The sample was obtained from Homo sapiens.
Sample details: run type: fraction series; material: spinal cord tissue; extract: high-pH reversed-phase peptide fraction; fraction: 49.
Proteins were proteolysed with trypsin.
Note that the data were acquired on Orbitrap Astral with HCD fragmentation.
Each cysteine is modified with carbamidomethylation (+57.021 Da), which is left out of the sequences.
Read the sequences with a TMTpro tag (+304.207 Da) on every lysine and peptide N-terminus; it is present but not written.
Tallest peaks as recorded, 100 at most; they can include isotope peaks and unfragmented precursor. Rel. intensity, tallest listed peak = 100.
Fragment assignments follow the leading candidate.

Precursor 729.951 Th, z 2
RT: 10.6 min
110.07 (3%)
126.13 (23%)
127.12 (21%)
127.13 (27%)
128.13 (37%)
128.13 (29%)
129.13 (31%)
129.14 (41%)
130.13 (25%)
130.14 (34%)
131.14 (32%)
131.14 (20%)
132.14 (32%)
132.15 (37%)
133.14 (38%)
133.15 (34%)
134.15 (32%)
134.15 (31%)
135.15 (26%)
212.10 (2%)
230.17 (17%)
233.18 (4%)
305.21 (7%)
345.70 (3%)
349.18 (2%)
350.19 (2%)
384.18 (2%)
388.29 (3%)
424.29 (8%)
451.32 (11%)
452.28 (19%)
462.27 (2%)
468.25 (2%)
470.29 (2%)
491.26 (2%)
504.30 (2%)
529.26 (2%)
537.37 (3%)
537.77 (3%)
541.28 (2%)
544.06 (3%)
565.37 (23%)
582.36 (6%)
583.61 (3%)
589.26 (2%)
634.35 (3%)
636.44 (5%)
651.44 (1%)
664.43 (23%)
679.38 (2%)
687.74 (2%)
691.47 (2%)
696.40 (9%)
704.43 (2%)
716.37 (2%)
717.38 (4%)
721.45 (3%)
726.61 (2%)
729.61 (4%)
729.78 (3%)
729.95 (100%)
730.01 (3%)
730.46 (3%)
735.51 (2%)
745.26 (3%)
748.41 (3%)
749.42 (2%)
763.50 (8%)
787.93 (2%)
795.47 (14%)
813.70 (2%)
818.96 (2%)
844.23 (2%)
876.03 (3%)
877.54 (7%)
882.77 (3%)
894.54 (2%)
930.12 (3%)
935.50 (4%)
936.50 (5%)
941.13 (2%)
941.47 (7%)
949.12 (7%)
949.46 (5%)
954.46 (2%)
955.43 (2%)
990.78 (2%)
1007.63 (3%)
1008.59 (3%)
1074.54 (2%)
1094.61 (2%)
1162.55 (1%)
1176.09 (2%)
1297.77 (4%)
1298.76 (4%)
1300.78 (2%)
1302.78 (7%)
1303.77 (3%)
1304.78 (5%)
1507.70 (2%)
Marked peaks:
m/z 451.32: y1 +K
m/z 582.36: y2 +M
m/z 696.40: y3 +N
m/z 795.47: y4 +V
m/z 894.54: y5 +V
m/z 1007.63: y6 +L
m/z 452.28: b1 +F
m/z 565.37: b2 +L
m/z 664.43: b3 +V
m/z 763.50: b4 +V
m/z 877.54: b5 +N
m/z 1008.59: b6 +M
m/z 679.38: y3-NH3
m/z 424.29: a1
m/z 537.37: a2
m/z 636.44: a3
m/z 735.51: a4
m/z 721.45: prec-NH3++
m/z 729.95: prec++
m/z 305.21: tag ion
m/z 126.13: tag reporter
m/z 127.12: tag reporter
m/z 127.13: tag reporter
m/z 128.13: tag reporter
m/z 128.13: tag reporter
m/z 129.13: tag reporter
m/z 129.14: tag reporter
m/z 130.13: tag reporter
m/z 130.14: tag reporter
m/z 131.14: tag reporter
m/z 131.14: tag reporter
m/z 132.14: tag reporter
m/z 132.15: tag reporter
m/z 133.14: tag reporter
m/z 133.15: tag reporter
m/z 134.15: tag reporter
m/z 134.15: tag reporter
m/z 135.15: tag reporter
m/z 730.46: prec++ 13C
Peptide: FLVVNMK, 99%
Molecular formula: C56[13C]14H117N11[15N]4O15S; Theoretical neutral mass: 1457.8925 Da; Intensity explained: 82%; Bond coverage: 6 of 6; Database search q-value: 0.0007; Protein: Phosphatidylethanolamine-binding protein 1 (PEBP1, P30086); Taxon: Homo sapiens; Measured neutral mass: 1457.887 Da; Specificity: one end was not made by the enzyme; Stretches of unproven order: none